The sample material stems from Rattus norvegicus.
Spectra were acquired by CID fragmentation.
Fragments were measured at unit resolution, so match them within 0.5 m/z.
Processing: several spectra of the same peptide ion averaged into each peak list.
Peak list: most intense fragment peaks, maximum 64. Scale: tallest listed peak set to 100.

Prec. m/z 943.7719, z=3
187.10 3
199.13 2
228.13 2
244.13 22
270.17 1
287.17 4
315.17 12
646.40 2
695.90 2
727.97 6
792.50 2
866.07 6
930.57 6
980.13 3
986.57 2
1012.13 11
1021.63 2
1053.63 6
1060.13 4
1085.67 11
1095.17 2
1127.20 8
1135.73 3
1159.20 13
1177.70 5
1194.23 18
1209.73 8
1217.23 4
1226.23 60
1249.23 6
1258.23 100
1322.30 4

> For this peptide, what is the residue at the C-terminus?
K, that is, lysine.

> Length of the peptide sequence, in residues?
Length: 24 residues.

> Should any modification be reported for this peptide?
Yes. On the peptide: oxidation on M8 and oxidation on M21.

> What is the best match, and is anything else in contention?
DAGAPTFM(ox)YEFEYRPSFVSAM(ox)RPK
Confidence: secure, 99%

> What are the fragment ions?
y10 1135.73, y12 2+ 727.97, y13 2+ 792.50, y14 2+ 866.07, y15 2+ 930.57, y16 2+ 1012.13, y17 2+ 1085.67, y18 2+ 1159.20, y19 2+ 1209.73, y20 2+ 1258.23, y22 2+ 1322.30, b2 187.10, b4 315.17, y20-H2O 2+ 1249.23, a4 287.17, b3 or y2 244.13